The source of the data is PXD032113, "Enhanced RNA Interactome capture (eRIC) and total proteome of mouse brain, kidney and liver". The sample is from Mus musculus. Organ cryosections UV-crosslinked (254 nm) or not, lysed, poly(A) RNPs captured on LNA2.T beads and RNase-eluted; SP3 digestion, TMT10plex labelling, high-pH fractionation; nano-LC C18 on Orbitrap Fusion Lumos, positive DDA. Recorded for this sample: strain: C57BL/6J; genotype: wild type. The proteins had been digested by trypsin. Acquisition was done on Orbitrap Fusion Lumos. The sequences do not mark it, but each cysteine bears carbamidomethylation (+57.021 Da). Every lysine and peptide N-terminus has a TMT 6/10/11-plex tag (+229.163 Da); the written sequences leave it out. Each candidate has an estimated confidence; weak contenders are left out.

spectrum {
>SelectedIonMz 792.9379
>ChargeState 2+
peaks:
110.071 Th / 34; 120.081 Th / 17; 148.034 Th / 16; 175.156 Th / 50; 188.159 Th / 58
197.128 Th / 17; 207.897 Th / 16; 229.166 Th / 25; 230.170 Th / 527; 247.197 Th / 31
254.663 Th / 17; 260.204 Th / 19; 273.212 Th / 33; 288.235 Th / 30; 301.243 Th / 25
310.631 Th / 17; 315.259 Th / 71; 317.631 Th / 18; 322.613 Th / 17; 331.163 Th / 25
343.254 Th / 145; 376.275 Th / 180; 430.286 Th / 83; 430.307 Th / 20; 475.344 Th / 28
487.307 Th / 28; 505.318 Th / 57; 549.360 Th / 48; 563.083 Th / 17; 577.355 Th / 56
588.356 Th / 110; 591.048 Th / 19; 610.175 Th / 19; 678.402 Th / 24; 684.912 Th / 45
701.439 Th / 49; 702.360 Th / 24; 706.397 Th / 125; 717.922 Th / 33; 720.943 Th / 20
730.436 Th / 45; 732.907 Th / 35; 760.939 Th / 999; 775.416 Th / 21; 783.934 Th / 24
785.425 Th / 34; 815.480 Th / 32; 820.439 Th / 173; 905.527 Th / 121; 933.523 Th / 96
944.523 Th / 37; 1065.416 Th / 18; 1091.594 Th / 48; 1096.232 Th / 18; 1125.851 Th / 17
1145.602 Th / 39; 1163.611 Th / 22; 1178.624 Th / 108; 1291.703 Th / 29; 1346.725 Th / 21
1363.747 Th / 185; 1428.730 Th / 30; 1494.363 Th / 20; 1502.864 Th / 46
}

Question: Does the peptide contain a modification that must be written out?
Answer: Yes, modified as follows: oxidation on M7.

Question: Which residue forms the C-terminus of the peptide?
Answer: Lysine, K.

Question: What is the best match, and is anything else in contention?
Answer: LSFENIM[Oxidation]EK 99%

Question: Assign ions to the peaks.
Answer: imm(F) = 120.081, intact tag = 230.170, a1 = 315.259, b1 = 343.254, y1 = 376.275, b2 = 430.286, y2-H2O = 487.307, y2 = 505.318, a3 = 549.360, b3 = 577.355, y3-CH4SO = 588.356, a4 = 678.402, y4-CH4SO = 701.439, b4 = 706.397, precursor-CH4SO++ = 760.939, precursor-H2O++ = 783.934, y5-CH4SO = 815.480, b5 = 820.439, a6 = 905.527, b6 = 933.523, y6-CH4SO = 944.523, y7-CH4SO = 1091.594, b8-CH4SO = 1145.602, y8-CH4SO = 1178.624

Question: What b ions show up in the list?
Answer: b1, b2, b3, b4, b5 and b6.

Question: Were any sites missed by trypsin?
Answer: None were missed.

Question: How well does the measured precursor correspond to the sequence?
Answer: The theoretical m/z is 792.9390, which gives an error of -1.4 ppm.